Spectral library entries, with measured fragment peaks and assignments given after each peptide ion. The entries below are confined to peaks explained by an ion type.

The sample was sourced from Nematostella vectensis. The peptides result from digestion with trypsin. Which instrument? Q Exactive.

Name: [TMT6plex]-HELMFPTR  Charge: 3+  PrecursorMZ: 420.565
• 102.055	27 <imm. E>
• 104.053	28 <imm. M>
• 110.071	14 <imm. H>
• 112.087	5 <imm. R-NH3>
• 120.081	65 <imm. F>
• 158.092	5 <y1-NH3>
• 175.118	45 <y1>
• 184.118	11 <b1²⁺>
• 187.113	12 <y3²⁺>
• 199.107	7 <internal PT>
• 230.169	28 <whole tag>
• 259.139	6 <y2-NH3>
• 276.166	8 <y2>
• 339.233	9 <a1>
• 356.192	17 <y3-NH3>
• 367.228	45 <b1>
• 373.218	58 <y3>
• 468.276	6 <a2>
• 496.270	100 <b2>
• 520.286	34 <y4>
• 581.359	29 <a3>
• 609.354	57 <b3>
• 651.326	29 <y5>
• 740.394	9 <b4>
Probability correct: 0.99

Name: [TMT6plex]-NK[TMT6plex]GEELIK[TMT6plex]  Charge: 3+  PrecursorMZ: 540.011
• 230.169	100 <whole tag>
• 344.212	13 <b1>
• 376.275	56 <y1>
• 489.358	24 <y2>
• 602.441	19 <y3>
• 673.474	11 <a2>
• 859.534	14 <a4>
• 887.533	27 <b4>
• 988.581	23 <a5>
• 1016.575	65 <b5>
• 1101.665	15 <a6>
• 1129.658	51 <b6>
• 1242.741	26 <b7>
• 1274.805	12 <y7>
Probability correct: 0.99

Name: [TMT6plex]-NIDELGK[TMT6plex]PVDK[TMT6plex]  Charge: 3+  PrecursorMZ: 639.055
• 230.169	100 <whole tag>
• 316.217	6 <a1>
• 344.212	26 <b1>
• 376.274	69 <y1>
• 429.301	7 <a2>
• 457.296	10 <b2>
• 491.301	15 <y2>
• 572.322	43 <b3>
• 633.047	6 <prec-H2O³⁺>
• 687.421	70 <y4>
• 701.364	18 <b4>
• 814.446	10 <b5>
• 871.468	7 <b6>
• 1044.678	7 <y5>
• 1101.698	17 <y6>
• 1200.730	20 <a7>
• 1214.784	18 <y7>
• 1228.725	57 <b7>
• 1343.825	30 <y8>
• 1458.849	11 <y9>
• 1539.872	31 <b10>
• 1571.931	10 <y10>
Probability correct: 0.99

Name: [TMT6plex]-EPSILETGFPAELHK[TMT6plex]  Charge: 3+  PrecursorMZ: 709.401
• 102.055	15 <imm. E>
• 110.071	26 <imm. H>
• 120.080	94 <imm. F>
• 141.102	12 <internal PA-CO>
• 169.096	22 <internal PA>
• 230.169	43 <whole tag>
• 243.133	10 <internal LE>
• 298.138	33 <internal PAE>
• 331.216	9 <a1>
• 359.212	28 <b1>
• 376.274	59 <y1>
• 513.333	100 <y2>
• 543.296	16 <b3>
• 626.416	35 <y3>
• 628.383	12 <a4>
• 638.369	9 <b4-H2O>
• 656.379	69 <b4>
• 737.447	11 <y4-H2O>
• 755.458	21 <y4>
• 769.463	45 <b5>
• 826.495	22 <y5>
• 898.505	27 <b6>
• 923.548	93 <y6>
• 981.540	13 <b7-H2O>
• 999.551	12 <b7>
• 1038.562	15 <b8-H2O>
• 1056.573	35 <b8>
• 1175.645	11 <a9>
• 1203.640	17 <b9>
Probability correct: 0.99

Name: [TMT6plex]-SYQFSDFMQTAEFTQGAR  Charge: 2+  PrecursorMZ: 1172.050
• 120.081	26 <imm. F>
• 175.118	32 <y1>
• 230.169	100 <whole tag>
• 289.206	17 <a1>
• 303.177	8 <y3>
• 317.201	45 <b1>
• 452.269	14 <a2>
• 480.264	29 <b2>
• 532.283	8 <y5>
• 580.328	14 <a3>
• 608.322	52 <b3>
• 679.350	22 <y6>
• 727.394	9 <a4>
• 755.390	19 <b4>
• 879.430	8 <y8>
• 957.447	41 <b6>
• 980.471	9 <y9>
• 1104.518	15 <b7>
• 1235.566	10 <b8>
• 1239.577	11 <y11>
• 1386.636	21 <y12>
• 1588.703	10 <y14>
Probability correct: 0.99

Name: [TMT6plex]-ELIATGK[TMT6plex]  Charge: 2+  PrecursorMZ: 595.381
• 230.169	93 <whole tag>
• 331.216	33 <a1>
• 359.211	100 <b1>
• 376.274	16 <y1>
• 433.296	34 <y2>
• 444.300	22 <a2>
• 472.295	89 <b2>
• 534.343	51 <y3>
• 557.384	12 <a3>
• 585.379	64 <b3>
• 605.379	83 <y4>
• 628.420	3 <a4>
• 656.415	43 <b4>
• 718.463	46 <y5>
• 729.467	3 <a5>
• 739.451	4 <b5-H2O>
• 757.463	20 <b5>
• 814.484	7 <b6>
• 831.548	38 <y6>
Probability correct: 0.99